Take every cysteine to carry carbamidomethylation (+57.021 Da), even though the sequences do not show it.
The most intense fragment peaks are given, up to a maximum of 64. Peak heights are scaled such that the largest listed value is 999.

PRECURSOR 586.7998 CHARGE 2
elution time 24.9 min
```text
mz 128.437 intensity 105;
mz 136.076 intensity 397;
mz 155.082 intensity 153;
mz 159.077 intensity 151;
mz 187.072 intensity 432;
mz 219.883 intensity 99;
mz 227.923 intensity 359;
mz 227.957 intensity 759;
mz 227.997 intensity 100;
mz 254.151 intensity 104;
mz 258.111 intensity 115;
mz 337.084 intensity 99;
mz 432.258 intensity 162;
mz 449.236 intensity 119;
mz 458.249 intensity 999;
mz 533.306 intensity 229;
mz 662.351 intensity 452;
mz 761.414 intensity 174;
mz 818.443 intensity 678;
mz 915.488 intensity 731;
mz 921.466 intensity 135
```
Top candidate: GEAPGVETSGLR (99%)
PTMs: none | Chemical formula: C48H81N15O19 | Calculated mass: 1171.5833 Da | Backbone bonds with an ion: 7 of 11 | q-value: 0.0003 | From protein: Transmembrane and ubiquitin-like domain-containing protein 1 (Tmub1, G5AMT3) | Residues: 64-75 | Stretches of unproven order: G1-E2, S9-R12
Peaks accounted for: 155.082 internal PG; 159.077 a2; 187.072 b2; 254.151 internal PGV; 258.111 b3; 432.258 y4; 449.236 y9-H2O 2+; 458.249 y9 2+; 533.306 y5; 662.351 y6; 761.414 y7; 818.443 y8; 915.488 y9

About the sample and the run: Species listed for the study: Mus musculus and Heterocephalus glaber. Conditions of this sample: extract: in-gel tryptic digest. Proteolysis was carried out with trypsin. Instrument and fragmentation method: Orbitrap Exploris 480, HCD.